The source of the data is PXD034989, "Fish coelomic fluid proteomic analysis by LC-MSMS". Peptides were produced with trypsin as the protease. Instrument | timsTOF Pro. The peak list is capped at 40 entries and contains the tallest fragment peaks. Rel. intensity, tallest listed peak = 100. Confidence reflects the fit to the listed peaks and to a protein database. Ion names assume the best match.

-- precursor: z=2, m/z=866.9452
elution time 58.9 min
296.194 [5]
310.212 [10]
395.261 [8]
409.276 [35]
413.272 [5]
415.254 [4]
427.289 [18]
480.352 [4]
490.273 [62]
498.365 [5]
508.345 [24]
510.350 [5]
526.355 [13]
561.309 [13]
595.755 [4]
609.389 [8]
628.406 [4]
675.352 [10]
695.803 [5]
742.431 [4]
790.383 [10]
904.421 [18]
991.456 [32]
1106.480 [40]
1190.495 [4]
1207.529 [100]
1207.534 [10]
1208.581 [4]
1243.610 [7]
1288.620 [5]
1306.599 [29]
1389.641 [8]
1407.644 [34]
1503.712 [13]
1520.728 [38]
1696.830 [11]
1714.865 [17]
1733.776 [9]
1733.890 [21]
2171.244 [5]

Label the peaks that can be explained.
490.273 -> y4, 561.309 -> y5 +A, 675.352 -> y6 +N, 790.383 -> y7 +D, 904.421 -> y8 +N, 991.456 -> y9 +S, 1106.480 -> y10 +D, 1207.534 -> y11 +T, 1306.599 -> y12 +V, 1407.644 -> y13 +T, 1520.728 -> y14 +L, 427.289 -> b4, 526.355 -> b5 +V, 742.431 -> b7 +TD, 1243.610 -> b12, 1190.495 -> y11-NH3, 595.755 -> y11-NH3(2+), 1389.641 -> y13-H2O, 1503.712 -> y14-NH3, 409.276 -> b4-H2O, 508.345 -> b5-H2O, 609.389 -> b6-H2O, 498.365 -> a5, 415.254 -> int LTVT

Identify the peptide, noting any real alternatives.
VILTVTDSNDNAPAFR
Assignment confidence: high, 99%